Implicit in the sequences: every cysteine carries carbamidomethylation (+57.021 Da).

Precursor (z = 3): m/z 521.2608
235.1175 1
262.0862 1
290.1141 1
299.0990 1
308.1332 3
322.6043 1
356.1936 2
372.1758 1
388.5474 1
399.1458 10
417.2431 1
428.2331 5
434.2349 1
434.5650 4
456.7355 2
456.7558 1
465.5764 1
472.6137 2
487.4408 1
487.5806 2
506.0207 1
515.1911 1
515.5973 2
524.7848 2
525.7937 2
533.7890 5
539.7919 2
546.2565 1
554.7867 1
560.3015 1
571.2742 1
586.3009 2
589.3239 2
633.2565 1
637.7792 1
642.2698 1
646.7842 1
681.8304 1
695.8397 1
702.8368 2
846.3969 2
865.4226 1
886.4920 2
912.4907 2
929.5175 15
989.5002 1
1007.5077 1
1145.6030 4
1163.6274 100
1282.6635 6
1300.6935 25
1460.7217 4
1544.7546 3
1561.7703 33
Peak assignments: 235.1175 -> internal-HP | 262.0862 -> b2 | 372.1758 -> internal-HPH | 388.5474 -> y10+++ | 399.1458 -> b3 | 434.2349 -> y11+++ | 487.5806 -> y12+++ | 524.7848 -> y9-H2O++ | 533.7890 -> y9++ | 589.3239 -> internal-PHPTR | 633.2565 -> b5 | 912.4907 -> y8-NH3 | 929.5175 -> y8 | 1163.6274 -> y10 | 1282.6635 -> y11-H2O | 1300.6935 -> y11 | 1460.7217 -> y12 | 1561.7703 -> prec
Candidate peptides:
1. TCHPHPTRSEALR	0.99
Error: +1.7 ppm; Share of listed intensity explained: 78%; Cleavages seen: 5 of 12; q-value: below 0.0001; From protein: Dihydrolipoyl dehydrogenase (CCNA_00346, A0A0H3C3C8); Protein's organism: Caulobacter vibrioides

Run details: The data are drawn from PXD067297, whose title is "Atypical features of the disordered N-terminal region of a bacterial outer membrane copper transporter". Sample from Caulobacter vibrioides NA1000. The digest was prepared with trypsin. Acquired on timsTOF Pro.